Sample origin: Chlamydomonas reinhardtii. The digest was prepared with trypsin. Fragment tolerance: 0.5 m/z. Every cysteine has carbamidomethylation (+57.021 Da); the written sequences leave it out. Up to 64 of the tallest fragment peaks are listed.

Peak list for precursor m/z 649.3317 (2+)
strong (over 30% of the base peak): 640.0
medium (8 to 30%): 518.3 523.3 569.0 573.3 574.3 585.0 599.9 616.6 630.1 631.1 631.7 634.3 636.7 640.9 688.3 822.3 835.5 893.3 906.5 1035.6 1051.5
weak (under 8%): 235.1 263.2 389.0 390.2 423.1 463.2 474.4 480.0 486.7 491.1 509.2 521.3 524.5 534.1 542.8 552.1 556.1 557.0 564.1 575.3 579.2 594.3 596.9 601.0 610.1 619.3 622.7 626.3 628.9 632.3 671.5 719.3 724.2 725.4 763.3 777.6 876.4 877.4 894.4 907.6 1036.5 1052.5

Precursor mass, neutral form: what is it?
It comes to 1296.649 Da, via (m/z − 1.00728) × 2.

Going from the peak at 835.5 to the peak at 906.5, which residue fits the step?
The distance between the peaks is 71.0, which fits the residue mass of alanine (A), 71.0.

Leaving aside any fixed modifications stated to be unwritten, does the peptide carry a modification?
None.

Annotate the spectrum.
[(574.3, "y5"), (688.3, "y6 +N"), (835.5, "y7 +F"), (906.5, "y8 +A"), (1035.6, "y9 +E"), (518.3, "y9²⁺"), (599.9, "y10²⁺ +Y"), (263.2, "b2 +VY"), (463.2, "b4 +EA"), (640.0, "precursor-H2O²⁺"), (575.3, "y5 13C"), (907.6, "y8 13C"), (1036.5, "y9 13C")]

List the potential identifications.
#1 VYEAFNPSSKR - 0.99

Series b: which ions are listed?
b2 and b4.

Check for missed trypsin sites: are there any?
1 found, after K10.

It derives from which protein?
Uncharacterized protein (CHLRE_17g721300v5, A8J6F2), residues 102 to 112.

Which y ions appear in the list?
y5, y6, y7, y8, y9 and y10.